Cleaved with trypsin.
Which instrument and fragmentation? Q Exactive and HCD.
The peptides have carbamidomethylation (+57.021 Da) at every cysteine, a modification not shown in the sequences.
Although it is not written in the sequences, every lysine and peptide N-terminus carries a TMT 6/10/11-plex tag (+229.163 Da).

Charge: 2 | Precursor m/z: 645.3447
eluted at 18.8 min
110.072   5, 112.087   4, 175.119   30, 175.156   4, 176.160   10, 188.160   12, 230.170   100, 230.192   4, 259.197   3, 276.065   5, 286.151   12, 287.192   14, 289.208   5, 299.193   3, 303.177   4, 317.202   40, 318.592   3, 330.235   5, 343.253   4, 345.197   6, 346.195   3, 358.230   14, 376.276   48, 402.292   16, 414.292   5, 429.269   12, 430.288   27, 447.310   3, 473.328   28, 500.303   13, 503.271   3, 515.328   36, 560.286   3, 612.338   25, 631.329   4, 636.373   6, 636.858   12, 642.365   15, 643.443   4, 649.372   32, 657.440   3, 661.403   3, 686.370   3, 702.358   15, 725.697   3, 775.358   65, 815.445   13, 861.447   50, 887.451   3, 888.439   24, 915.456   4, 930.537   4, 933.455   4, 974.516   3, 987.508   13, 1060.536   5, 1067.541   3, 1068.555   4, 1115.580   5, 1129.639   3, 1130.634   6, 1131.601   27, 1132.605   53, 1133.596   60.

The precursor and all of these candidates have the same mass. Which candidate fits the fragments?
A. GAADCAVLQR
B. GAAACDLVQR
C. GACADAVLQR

Option B. Matched b and y ions: 9 for A, 11 for B and 8 for C.

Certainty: almost certain
Peak identities: 112.087 (imm(R-NH3)), 175.119 (y(1)+), 230.170 (whole tag), 259.197 (a(1)+), 286.151 (y(2)-NH3+), 287.192 (b(1)+), 303.177 (y(2)+), 330.235 (a(2)+), 358.230 (b(2)+), 429.269 (b(3)+), 500.303 (b(4)+), 515.328 (y(4)+), 612.338 (y(5)-H2O+), 775.358 (b(6)+), 888.439 (b(7)+), 987.508 (b(8)+), 1115.580 (b(9)+)